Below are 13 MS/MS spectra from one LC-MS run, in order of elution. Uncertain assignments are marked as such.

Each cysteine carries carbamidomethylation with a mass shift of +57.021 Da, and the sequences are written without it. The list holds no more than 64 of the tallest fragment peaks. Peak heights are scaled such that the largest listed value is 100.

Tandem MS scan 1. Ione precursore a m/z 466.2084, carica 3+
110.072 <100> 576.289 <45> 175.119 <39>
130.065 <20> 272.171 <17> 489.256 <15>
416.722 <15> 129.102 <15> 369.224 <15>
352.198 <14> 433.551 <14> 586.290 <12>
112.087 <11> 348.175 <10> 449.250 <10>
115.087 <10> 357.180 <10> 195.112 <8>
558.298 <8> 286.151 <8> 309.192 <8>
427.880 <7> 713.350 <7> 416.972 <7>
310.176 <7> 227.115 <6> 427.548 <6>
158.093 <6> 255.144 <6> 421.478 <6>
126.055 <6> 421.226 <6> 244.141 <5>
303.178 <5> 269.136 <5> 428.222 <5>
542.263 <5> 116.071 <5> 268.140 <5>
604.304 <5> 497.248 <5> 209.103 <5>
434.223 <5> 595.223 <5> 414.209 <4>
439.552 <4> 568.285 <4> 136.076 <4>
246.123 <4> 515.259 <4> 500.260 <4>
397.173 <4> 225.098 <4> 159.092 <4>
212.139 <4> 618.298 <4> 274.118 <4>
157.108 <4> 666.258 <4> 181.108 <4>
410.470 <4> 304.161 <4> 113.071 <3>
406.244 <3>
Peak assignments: 175.119 is y(1) +R, 303.178 is y(2) +Q, 489.256 is y(3) +W, 576.289 is y(4) +S, 713.350 is y(5) +H, 357.180 is y(5)²⁺, 244.141 is b(2) +SR, 157.108 is y(1)-H2O, 158.093 is y(1)-NH3, 286.151 is y(2)-NH3, 348.175 is y(5)-H2O²⁺, 227.115 is b(2)-NH3, 414.209 is b(4)-H3PO4, 515.259 is b(5)-H3PO4, 595.223 is b(5)-H2O, 586.290 is b(6)-H3PO4, 666.258 is b(6)-H2O, 433.551 is precursor-H3PO4³⁺, 181.108 is AH-CO internal, 209.103 is AH internal, 225.098 is HS internal, 246.123 is SW-CO internal, 274.118 is SW internal, 110.072 is H immonium, 112.087 is R-NH3 immonium, 159.092 is W immonium
Assignment: SRS(ph)TTAHSWQR (possible) / SRST(ph)TAHSWQR (unlikely) / SRSTT(ph)AHSWQR (unlikely)
Protein's organism: Homo sapiens | Precursor neutral mass: 1395.603 Da

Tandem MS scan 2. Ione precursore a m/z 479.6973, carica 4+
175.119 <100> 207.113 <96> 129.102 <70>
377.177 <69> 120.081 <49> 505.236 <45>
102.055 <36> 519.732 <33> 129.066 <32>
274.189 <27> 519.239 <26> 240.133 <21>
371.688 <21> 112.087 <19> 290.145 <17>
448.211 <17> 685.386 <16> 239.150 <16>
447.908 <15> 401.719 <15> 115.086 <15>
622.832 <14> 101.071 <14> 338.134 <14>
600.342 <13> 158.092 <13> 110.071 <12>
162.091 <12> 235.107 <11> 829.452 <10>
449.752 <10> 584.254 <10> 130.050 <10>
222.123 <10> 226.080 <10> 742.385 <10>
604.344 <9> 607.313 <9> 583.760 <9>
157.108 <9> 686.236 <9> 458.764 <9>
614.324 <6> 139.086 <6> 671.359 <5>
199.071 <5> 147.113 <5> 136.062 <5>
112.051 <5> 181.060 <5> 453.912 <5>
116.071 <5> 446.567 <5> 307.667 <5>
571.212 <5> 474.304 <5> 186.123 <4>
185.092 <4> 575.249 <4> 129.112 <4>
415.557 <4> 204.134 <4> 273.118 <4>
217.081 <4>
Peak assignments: 175.119 is y(1) +R, 290.145 is y(2) +D, 377.177 is y(3) +S, 448.211 is y(4) +A, 505.236 is y(5) +G, 157.108 is y(1)-H2O, 158.092 is y(1)-NH3, 273.118 is y(2)-NH3, 239.150 is b(2)-H2O, 240.133 is b(2)-NH3, 120.081 is b(2)-H2O²⁺, 101.071 is a(1), 102.055 is E immonium, 112.087 is R-NH3 immonium, 129.112 is R immonium
Assignment: QKIDDRDS(ph)DEEGASDR (probable)
Mods: phosphorylation on S8 | Formula: C70H115N24O37P | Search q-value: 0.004 | Protein's organism: Homo sapiens | Precursor neutral mass: 1914.760 Da

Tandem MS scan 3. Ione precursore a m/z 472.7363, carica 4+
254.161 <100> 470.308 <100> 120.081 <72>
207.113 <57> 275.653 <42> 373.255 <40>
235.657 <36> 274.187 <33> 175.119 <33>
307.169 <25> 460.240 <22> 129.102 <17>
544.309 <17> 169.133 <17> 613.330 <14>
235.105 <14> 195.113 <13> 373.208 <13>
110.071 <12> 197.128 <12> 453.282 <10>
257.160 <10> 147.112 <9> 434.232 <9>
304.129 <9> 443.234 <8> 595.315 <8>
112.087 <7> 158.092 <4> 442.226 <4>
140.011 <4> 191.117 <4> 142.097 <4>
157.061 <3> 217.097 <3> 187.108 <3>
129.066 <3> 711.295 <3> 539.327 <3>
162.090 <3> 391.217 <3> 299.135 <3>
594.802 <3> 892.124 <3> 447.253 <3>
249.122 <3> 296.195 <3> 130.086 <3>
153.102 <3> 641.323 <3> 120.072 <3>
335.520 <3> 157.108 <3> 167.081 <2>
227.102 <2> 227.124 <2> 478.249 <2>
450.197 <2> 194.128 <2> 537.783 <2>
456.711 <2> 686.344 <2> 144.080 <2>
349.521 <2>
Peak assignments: 175.119 is y(1) +R, 274.187 is y(2) +V, 373.255 is y(3) +V, 470.308 is y(4) +P, 235.657 is y(4)²⁺, 254.161 is b(2) +RP, 391.217 is b(3) +H, 456.711 is b(7)²⁺, 157.108 is y(1)-H2O, 158.092 is y(1)-NH3, 257.160 is y(2)-NH3, 453.282 is y(4)-NH3, 373.208 is b(3)-H2O, 187.108 is b(3)-H2O²⁺, 460.240 is b(4)-H3PO4, 443.234 is b(8)-H3PO4²⁺, 169.133 is PV-CO internal, 197.128 is PV internal, 207.113 is FS-CO internal, 217.097 is FS-H2O internal, 227.102 is PE internal, 235.105 is FS internal, 296.195 is PVV internal, 299.135 is SNP internal, 110.071 is H immonium, 112.087 is R-NH3 immonium, 120.081 is F immonium
Assignment: RPHS(ph)PEKAFSSNPVVR (probable)
Mods: phosphorylation on S4 | Formula: C79H127N26O26P | Protein's organism: Homo sapiens | Precursor neutral mass: 1886.916 Da

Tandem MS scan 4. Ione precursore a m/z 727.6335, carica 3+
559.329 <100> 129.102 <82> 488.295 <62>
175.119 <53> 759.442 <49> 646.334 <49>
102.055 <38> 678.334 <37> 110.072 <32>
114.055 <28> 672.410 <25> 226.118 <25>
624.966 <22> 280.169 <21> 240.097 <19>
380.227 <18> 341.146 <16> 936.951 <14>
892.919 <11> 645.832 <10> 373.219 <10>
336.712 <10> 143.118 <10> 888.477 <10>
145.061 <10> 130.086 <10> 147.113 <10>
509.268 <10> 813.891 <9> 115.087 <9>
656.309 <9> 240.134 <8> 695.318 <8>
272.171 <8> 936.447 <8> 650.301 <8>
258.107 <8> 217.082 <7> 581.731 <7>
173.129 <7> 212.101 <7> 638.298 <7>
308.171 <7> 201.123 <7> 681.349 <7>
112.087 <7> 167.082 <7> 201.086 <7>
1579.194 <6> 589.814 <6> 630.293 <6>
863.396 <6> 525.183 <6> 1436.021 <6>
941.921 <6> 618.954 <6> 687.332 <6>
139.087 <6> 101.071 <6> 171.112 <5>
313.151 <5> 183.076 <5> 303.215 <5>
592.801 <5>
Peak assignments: 175.119 is y(1) +R, 303.215 is y(2) +K, 488.295 is y(4) +GQ, 559.329 is y(5) +A, 280.169 is y(5)²⁺, 672.410 is y(6) +L, 336.712 is y(6)²⁺, 759.442 is y(7) +S, 380.227 is y(7)²⁺, 888.477 is y(8) +E, 509.268 is y(9)²⁺ +E, 114.055 is b(1) +(ac)-A, 201.086 is b(2) +S, 258.107 is b(3) +G, 941.921 is y(17)-H3PO4²⁺, 183.076 is b(2)-H2O, 240.097 is b(3)-H2O, 341.146 is b(4)-H3PO4, 145.061 is SG internal, 173.129 is SL-CO internal, 201.123 is SL internal, 217.082 is ES internal, 101.071 is Q immonium, 102.055 is E immonium, 112.087 is R-NH3 immonium
Assignment: (ac)-ASGT(ph)ASRS(ph)EDEESLAGQKR (unlikely) / (ac)-ASGT(ph)AS(ph)RSEDEESLAGQKR (unlikely) / (ac)-ASGTAS(ph)RS(ph)EDEESLAGQKR (unlikely)
Protein's organism: Homo sapiens | Precursor neutral mass: 2179.879 Da

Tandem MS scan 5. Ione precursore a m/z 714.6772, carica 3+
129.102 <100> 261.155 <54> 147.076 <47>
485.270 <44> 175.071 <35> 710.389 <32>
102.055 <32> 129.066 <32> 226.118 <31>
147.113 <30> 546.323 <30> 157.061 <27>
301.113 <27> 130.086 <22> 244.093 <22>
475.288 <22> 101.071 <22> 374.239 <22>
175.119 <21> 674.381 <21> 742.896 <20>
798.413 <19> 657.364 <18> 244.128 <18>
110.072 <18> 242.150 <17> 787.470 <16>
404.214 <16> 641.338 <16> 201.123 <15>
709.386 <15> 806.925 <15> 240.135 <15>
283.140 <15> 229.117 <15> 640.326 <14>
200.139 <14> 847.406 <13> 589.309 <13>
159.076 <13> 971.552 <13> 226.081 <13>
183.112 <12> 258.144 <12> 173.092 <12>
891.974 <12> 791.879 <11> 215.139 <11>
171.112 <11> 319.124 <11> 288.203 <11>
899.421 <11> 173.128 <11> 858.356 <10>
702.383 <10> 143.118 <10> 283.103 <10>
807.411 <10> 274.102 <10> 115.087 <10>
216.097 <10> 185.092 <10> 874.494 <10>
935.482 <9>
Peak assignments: 147.113 is y(1) +K, 261.155 is y(2) +N, 374.239 is y(3) +L, 475.288 is y(4) +T, 546.323 is y(5) +A, 674.381 is y(6) +Q, 787.470 is y(7) +I, 874.494 is y(8) +S, 971.552 is y(9) +P, 791.879 is y(14)²⁺, 175.071 is b(2) +SS, 319.124 is b(4) +SG, 129.102 is y(1)-H2O, 130.086 is y(1)-NH3, 244.128 is y(2)-NH3, 742.896 is y(14)-H3PO4²⁺, 806.925 is y(15)-H3PO4²⁺, 847.406 is y(15)-NH3²⁺, 891.974 is y(17)-H3PO4²⁺, 935.482 is y(18)-H3PO4²⁺, 157.061 is b(2)-H2O, 244.093 is b(3)-H2O, 301.113 is b(4)-H2O, 147.076 is a(2), 143.118 is GL-CO internal, 171.112 is GL internal, 173.092 is AT internal, 173.128 is SI-CO internal, 183.112 is SI-H2O internal, 185.092 is PS internal, 201.123 is SI internal, 215.139 is TL internal, 240.135 is SGL-H2O internal, 242.150 is LQ internal, 258.144 is SGL internal, 101.071 is Q immonium
Assignment: SSSGLQS(ph)SRSNPSIQATLNK (unlikely) / SSSGLQSSRS(ph)NPSIQATLNK (unlikely) / SSSGLQSS(ph)RSNPSIQATLNK (unlikely)
Protein's organism: Homo sapiens | Precursor neutral mass: 2141.010 Da

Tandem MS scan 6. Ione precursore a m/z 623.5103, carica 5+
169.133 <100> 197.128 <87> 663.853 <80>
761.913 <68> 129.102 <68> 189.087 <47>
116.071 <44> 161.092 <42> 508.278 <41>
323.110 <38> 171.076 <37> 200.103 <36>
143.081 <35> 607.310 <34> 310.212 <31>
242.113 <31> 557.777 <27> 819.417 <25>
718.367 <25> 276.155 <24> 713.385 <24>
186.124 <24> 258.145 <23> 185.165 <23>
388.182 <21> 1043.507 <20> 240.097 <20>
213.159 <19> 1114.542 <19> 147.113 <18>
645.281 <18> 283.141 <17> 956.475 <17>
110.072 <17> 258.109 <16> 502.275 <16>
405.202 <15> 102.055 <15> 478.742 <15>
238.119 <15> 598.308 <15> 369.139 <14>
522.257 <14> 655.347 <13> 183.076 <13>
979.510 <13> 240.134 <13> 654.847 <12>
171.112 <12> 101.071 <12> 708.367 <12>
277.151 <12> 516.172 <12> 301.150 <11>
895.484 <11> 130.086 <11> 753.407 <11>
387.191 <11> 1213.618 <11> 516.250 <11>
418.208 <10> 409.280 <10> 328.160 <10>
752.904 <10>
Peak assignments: 147.113 is y(1) +K, 276.155 is y(2) +E, 405.202 is y(3) +E, 718.367 is y(6) +ANK, 819.417 is y(7) +T, 956.475 is y(8) +H, 478.742 is y(8)²⁺, 1043.507 is y(9) +S, 522.257 is y(9)²⁺, 1114.542 is y(10) +A, 557.777 is y(10)²⁺, 1213.618 is y(11) +V, 607.310 is y(11)²⁺, 663.853 is y(12)²⁺ +I, 713.385 is y(13)²⁺ +V, 761.913 is y(14)²⁺ +P, 508.278 is y(14)³⁺, 189.087 is b(2) +ST, 388.182 is b(4) +AQ, 645.281 is b(6) +QE, 129.102 is y(1)-H2O, 130.086 is y(1)-NH3, 258.145 is y(2)-H2O, 387.191 is y(3)-H2O, 598.308 is y(11)-H2O²⁺, 654.847 is y(12)-H2O²⁺, 655.347 is y(12)-NH3²⁺, 752.904 is y(14)-H2O²⁺, 753.407 is y(14)-NH3²⁺, 895.484 is y(17)-H3PO4²⁺, 979.510 is y(19)-H3PO4²⁺, 171.076 is b(2)-H2O, 242.113 is b(3)-H2O, 161.092 is a(2), 169.133 is PV-CO internal, 171.112 is VA internal, 185.165 is VI-CO internal, 186.124 is GK internal, 197.128 is PV internal, 200.103 is AQ internal, 213.159 is VI internal, 240.097 is QE-H2O internal, 258.109 is QE internal, 283.141 is TAQ-H2O internal, 301.150 is TAQ internal, 310.212 is PVI internal, 328.160 is AQQ internal, 409.280 is PVIV internal, 101.071 is Q immonium, 102.055 is E immonium, 110.072 is H immonium
Assignment: STAQQELDGKPAS(ph)PTPVIVASHTANKEEK (likely) / STAQQELDGKPASPT(ph)PVIVASHTANKEEK (unlikely)
Protein's organism: Homo sapiens | Precursor neutral mass: 3112.515 Da

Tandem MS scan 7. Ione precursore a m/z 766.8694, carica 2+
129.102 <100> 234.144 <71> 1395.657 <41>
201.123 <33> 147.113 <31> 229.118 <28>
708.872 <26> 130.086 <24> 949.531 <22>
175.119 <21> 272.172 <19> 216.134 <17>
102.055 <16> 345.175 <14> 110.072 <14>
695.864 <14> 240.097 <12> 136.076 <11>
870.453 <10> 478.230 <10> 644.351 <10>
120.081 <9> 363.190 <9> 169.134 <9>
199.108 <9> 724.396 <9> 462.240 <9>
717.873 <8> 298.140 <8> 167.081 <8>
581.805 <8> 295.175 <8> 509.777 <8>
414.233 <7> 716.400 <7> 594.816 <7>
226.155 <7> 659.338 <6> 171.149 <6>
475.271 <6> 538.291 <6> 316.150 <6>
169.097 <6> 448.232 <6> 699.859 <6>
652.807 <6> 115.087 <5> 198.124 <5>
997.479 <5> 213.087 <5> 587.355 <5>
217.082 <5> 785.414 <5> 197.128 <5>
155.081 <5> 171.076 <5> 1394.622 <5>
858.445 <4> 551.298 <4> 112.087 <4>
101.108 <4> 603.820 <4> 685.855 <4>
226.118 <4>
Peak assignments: 147.113 is y(1) +K, 234.144 is y(2) +S, 363.190 is y(3) +E, 949.531 is y(8), 475.271 is y(8)²⁺, 652.807 is y(11)²⁺ +STS(ph), 229.118 is b(2) +VE, 316.150 is b(3) +S, 129.102 is y(1)-H2O, 130.086 is y(1)-NH3, 216.134 is y(2)-H2O, 345.175 is y(3)-H2O, 509.777 is y(9)-H3PO4²⁺, 603.820 is y(11)-H3PO4²⁺, 298.140 is b(3)-H2O, 201.123 is a(2), 717.873 is precursor-H3PO4²⁺, 587.355 is PKTFL internal, 716.400 is PKTFLE internal, 101.108 is K immonium, 102.055 is E immonium, 120.081 is F immonium
Assignment: VESTS(ph)PKTFLESK (probable)
Mods: phosphorylation on S5 | Formula: C64H106N15O26P | Protein's organism: Homo sapiens | Precursor neutral mass: 1531.724 Da

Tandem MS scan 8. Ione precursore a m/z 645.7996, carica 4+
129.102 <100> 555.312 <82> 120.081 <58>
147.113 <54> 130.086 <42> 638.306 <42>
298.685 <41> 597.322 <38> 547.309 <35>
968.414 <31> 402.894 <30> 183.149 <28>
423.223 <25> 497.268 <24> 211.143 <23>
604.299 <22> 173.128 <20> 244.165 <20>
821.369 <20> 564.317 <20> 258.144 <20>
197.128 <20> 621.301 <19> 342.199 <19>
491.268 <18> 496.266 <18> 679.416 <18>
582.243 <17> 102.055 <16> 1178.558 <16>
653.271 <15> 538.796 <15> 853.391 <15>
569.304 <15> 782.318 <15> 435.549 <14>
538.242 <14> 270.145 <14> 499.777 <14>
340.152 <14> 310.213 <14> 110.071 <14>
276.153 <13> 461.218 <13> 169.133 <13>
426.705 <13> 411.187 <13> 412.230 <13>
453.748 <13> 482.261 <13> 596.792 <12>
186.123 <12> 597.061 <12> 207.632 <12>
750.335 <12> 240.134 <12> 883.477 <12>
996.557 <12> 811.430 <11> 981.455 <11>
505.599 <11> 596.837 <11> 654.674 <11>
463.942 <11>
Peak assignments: 147.113 is y(1) +K, 276.153 is y(2) +E, 423.223 is y(3) +F, 538.242 is y(4) +D, 653.271 is y(5) +D, 782.318 is y(6) +E, 968.414 is y(8) +SV, 1178.558 is y(10) +PL, 638.306 is y(11)²⁺ +P, 207.632 is b(3)²⁺ +TRR, 426.705 is b(7)²⁺, 750.335 is b(13)²⁺, 129.102 is y(1)-H2O, 130.086 is y(1)-NH3, 258.144 is y(2)-H2O, 298.685 is b(5)-H3PO4²⁺, 342.199 is b(6)-H3PO4²⁺, 461.218 is b(8)-H3PO4²⁺, 604.299 is b(11)-H3PO4²⁺, 621.301 is precursor-H3PO4⁴⁺, 102.055 is E immonium, 120.081 is F immonium
Assignment: TRRLS(ph)SAS(ph)TGKPPLSVEDDFEK (possible) / TRRLS(ph)SAST(ph)GKPPLSVEDDFEK (unlikely) / TRRLSS(ph)AS(ph)TGKPPLSVEDDFEK (unlikely) / T(ph)RRLSSAS(ph)TGKPPLSVEDDFEK (unlikely)
Precursor neutral mass: 2579.169 Da

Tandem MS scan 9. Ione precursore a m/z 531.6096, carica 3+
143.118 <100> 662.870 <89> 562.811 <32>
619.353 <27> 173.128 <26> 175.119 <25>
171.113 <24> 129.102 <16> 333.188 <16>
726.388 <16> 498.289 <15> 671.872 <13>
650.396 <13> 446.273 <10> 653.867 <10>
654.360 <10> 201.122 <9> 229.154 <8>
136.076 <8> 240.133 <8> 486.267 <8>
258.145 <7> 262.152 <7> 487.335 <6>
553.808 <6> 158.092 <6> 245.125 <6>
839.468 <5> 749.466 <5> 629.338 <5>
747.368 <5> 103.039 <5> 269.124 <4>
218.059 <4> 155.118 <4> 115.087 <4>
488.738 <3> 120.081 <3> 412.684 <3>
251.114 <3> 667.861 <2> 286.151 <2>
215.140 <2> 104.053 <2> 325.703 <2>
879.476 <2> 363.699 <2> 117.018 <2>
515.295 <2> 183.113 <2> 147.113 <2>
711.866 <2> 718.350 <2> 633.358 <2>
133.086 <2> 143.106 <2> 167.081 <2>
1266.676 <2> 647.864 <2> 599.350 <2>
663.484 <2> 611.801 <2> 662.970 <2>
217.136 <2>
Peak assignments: 175.119 is y(1) +R, 262.152 is y(2) +S, 333.188 is y(3) +A, 446.273 is y(4) +I, 412.684 is y(7)²⁺ +PNS(ph), 611.801 is y(10)²⁺ +ERL, 711.866 is y(12)²⁺ +SL, 171.113 is b(2) +GL, 258.145 is b(3) +S, 158.092 is y(1)-NH3, 245.125 is y(2)-NH3, 515.295 is y(5)-H3PO4, 629.338 is y(6)-H3PO4, 726.388 is y(7)-H3PO4, 363.699 is y(7)-H3PO4²⁺, 839.468 is y(8)-H3PO4, 498.289 is y(9)-H3PO4²⁺, 562.811 is y(10)-H3PO4²⁺, 619.353 is y(11)-H3PO4²⁺, 662.870 is y(12)-H3PO4²⁺, 240.133 is b(3)-H2O, 143.118 is a(2), 173.128 is LS-CO internal, 183.113 is LS-H2O internal, 201.122 is LS internal, 286.151 is ER internal, 486.267 is SLER internal
Assignment: GLSLERLPNS(ph)IASR (confident)
Mods: phosphorylation on S10 | Formula: C64H114N21O24P | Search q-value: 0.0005 | Protein's organism: Homo sapiens | Precursor neutral mass: 1591.807 Da

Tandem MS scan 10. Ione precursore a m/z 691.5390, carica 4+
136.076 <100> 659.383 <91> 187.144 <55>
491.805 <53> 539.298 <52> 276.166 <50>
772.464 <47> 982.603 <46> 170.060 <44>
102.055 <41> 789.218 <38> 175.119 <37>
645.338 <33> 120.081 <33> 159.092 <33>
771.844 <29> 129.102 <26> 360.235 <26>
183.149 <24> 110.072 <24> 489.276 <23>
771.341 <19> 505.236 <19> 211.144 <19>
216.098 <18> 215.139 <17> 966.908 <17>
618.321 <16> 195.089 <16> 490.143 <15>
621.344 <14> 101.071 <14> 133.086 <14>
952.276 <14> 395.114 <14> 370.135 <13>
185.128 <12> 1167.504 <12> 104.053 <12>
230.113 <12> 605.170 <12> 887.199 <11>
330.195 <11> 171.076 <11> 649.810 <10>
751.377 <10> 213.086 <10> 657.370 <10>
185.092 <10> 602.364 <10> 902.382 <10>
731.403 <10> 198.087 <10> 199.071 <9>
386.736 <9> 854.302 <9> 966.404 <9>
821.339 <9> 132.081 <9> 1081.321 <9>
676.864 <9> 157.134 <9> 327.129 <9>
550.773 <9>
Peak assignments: 175.119 is y(1) +R, 360.235 is y(3) +GK, 489.276 is y(4) +E, 602.364 is y(5) +L, 659.383 is y(6) +G, 330.195 is y(6)²⁺, 772.464 is y(7) +L, 386.736 is y(7)²⁺, 982.603 is y(9) +PL, 491.805 is y(9)²⁺, 621.344 is y(12)²⁺ +SGD, 195.089 is b(2) +HG, 490.143 is b(5) +S(ph)GA, 605.170 is b(6) +D, 887.199 is b(8) +S(ph)D, 676.864 is y(13)-NH3²⁺, 789.218 is b(8)-H3PO4, 395.114 is b(8)-H3PO4²⁺, 952.276 is b(9)-H3PO4, 1081.321 is b(10)-H3PO4, 183.149 is PL-CO internal, 185.092 is DP-CO internal, 198.087 is NT-H2O internal, 211.144 is PL internal, 213.086 is DP internal, 216.098 is NT internal, 230.113 is TQ internal, 101.071 is Q immonium, 102.055 is E immonium, 110.072 is H immonium, 136.076 is Y immonium
Assignment: HGS(ph)GADS(ph)DYENTQSGDPLLGLEGKR (confident)
Mods: phosphorylation on S3 and phosphorylation on S7 | Formula: C107H169N33O49P2 | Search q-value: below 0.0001 | Protein's organism: Homo sapiens | Precursor neutral mass: 2762.127 Da

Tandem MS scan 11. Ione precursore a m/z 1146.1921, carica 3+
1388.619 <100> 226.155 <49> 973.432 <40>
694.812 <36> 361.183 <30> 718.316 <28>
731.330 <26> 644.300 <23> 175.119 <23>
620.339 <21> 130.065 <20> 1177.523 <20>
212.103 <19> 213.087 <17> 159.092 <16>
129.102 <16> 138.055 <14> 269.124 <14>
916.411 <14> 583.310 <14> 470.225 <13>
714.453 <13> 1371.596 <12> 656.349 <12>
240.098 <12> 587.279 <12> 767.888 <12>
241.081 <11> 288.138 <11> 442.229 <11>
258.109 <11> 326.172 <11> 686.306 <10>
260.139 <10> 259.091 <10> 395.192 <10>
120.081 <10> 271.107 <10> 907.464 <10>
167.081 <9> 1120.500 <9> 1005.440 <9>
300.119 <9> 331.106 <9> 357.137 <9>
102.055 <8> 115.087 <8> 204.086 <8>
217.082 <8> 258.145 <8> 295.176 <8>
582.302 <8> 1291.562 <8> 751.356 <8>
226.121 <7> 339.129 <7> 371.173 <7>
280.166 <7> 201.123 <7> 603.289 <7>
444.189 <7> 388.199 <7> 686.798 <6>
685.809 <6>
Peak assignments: 175.119 is y(1) +R, 361.183 is y(3) +GE, 587.279 is y(5) +PE, 644.300 is y(6) +G, 731.330 is y(7) +S, 916.411 is y(9) +GQ, 973.432 is y(10) +G, 1120.500 is y(11) +F, 1177.523 is y(12) +G, 1291.562 is y(13) +N, 1388.619 is y(14) +P, 694.812 is y(14)²⁺, 751.356 is y(15)²⁺ +L, 288.138 is b(2) +WT, 1005.440 is b(8), 1371.596 is y(14)-NH3, 685.809 is y(14)-H2O²⁺, 686.306 is y(14)-NH3²⁺, 582.302 is b(5)-H3PO4, 907.464 is b(8)-H3PO4, 260.139 is a(2), 201.123 is LS internal, 212.103 is PN internal, 213.087 is DP internal, 226.155 is PK internal, 258.145 is SGL internal, 269.124 is PNG internal, 300.119 is PDS internal, 326.172 is PLD internal, 470.225 is PDSGL internal, 583.310 is PDSGLL internal, 603.289 is PKS(ph)PL internal, 718.316 is PKS(ph)PLD internal, 102.055 is E immonium, 120.081 is F immonium, 159.092 is W immonium
Assignment: WTPKS(ph)PLDPDSGLLSCTLPNGFGGQSGPEGER (probable)
Mods: phosphorylation on S5 | Formula: C145H223N40O53PS | Protein's organism: Homo sapiens | Precursor neutral mass: 3435.554 Da

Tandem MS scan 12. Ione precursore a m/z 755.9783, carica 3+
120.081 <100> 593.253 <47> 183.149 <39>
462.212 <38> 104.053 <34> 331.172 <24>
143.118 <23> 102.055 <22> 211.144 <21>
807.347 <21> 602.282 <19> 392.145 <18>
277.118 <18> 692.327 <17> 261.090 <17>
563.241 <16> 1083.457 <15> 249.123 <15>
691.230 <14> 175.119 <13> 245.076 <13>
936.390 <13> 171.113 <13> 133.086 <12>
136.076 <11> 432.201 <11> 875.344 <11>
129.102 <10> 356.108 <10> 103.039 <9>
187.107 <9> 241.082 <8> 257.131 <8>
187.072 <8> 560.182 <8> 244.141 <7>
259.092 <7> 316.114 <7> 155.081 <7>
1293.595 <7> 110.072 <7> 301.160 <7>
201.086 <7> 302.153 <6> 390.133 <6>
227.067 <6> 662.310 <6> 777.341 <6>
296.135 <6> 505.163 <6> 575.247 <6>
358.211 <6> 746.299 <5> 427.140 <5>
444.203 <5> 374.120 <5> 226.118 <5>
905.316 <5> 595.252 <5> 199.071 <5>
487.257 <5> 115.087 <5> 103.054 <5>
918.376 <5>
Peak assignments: 175.119 is y(1) +R, 691.230 is y(5), 905.316 is y(7) +DV, 171.113 is b(2) +GL, 302.153 is b(3) +M, 746.299 is b(7), 875.344 is b(8) +E, 244.141 is y(2)-H3PO4, 331.172 is y(3)-H3PO4, 462.212 is y(4)-H3PO4, 593.253 is y(5)-H3PO4, 692.327 is y(6)-H3PO4, 807.347 is y(7)-H3PO4, 936.390 is y(8)-H3PO4, 1083.457 is y(9)-H3PO4, 1293.595 is y(11)-H3PO4, 143.118 is a(2), 183.149 is PI-CO internal, 187.072 is DA internal, 201.086 is AE internal, 211.144 is PI internal, 227.067 is ED-H2O internal, 241.082 is EE-H2O internal, 245.076 is ED internal, 249.123 is FE-CO internal, 259.092 is EE internal, 261.090 is ME internal, 277.118 is FE internal, 316.114 is EDA internal, 356.108 is EED-H2O internal, 358.211 is PIF internal, 374.120 is EED internal, 390.133 is MEE internal, 392.145 is FED internal, 487.257 is EPIF internal, 602.282 is PIFED internal, 102.055 is E immonium, 104.053 is M immonium, 120.081 is F immonium
Assignment: GLMEEDAEPIFEDVMMSS(ph)R (probable) / GLMEEDAEPIFEDVMMS(ph)SR (unlikely)
Mods: phosphorylation on S18 | Formula: C91H145N22O37PS3 | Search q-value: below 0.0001 | Protein's organism: Homo sapiens | Precursor neutral mass: 2264.913 Da

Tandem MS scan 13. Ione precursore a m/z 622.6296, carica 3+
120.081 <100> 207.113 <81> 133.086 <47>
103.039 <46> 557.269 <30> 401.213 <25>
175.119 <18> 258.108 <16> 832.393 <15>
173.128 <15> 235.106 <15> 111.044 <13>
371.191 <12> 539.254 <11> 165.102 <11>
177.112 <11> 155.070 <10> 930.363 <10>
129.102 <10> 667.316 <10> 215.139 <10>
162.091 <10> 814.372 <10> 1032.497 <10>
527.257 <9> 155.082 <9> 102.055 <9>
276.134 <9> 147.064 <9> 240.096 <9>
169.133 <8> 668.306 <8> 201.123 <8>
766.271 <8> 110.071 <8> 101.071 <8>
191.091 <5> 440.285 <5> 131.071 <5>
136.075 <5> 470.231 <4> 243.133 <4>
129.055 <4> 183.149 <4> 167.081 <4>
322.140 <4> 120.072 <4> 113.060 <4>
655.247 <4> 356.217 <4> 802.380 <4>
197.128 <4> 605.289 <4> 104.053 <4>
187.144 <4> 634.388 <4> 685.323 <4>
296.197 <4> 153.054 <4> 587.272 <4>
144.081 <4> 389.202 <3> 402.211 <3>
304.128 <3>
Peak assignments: 175.119 is y(1) +R, 401.213 is y(3) +PE, 655.247 is y(5) +SS(ph), 930.363 is y(7) +FQ, 235.106 is b(2) +SF, 322.140 is b(3) +S, 470.231 is y(4)-H3PO4, 557.269 is y(5)-H3PO4, 685.323 is y(6)-H3PO4, 766.271 is y(6)-NH3, 832.393 is y(7)-H3PO4, 1032.497 is y(9)-H3PO4, 304.128 is b(3)-H2O, 605.289 is b(6)-H2O, 207.113 is a(2), 173.128 is LS-CO internal, 187.144 is TL-CO internal, 197.128 is TL-H2O internal, 201.123 is LS internal, 215.139 is TL internal, 276.134 is FQ internal, 389.202 is SSTL internal, 101.071 is Q immonium, 102.055 is E immonium, 120.081 is F immonium
Assignment: SFSSTLLSIFQSS(ph)PER (probable)
Mods: phosphorylation on S13 | Formula: C79H125N20O30P | Protein's organism: Homo sapiens | Precursor neutral mass: 1864.867 Da

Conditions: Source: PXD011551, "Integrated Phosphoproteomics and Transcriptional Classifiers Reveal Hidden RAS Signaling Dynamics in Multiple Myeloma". Biological source: Homo sapiens. Conditions of this sample: health: multiple myeloma; strain: AMO-1; extract: phosphopeptide enrichment (Fe3+-IMAC). enzyme=trypsin. Instrument = Q Exactive Plus; fragmentation = HCD.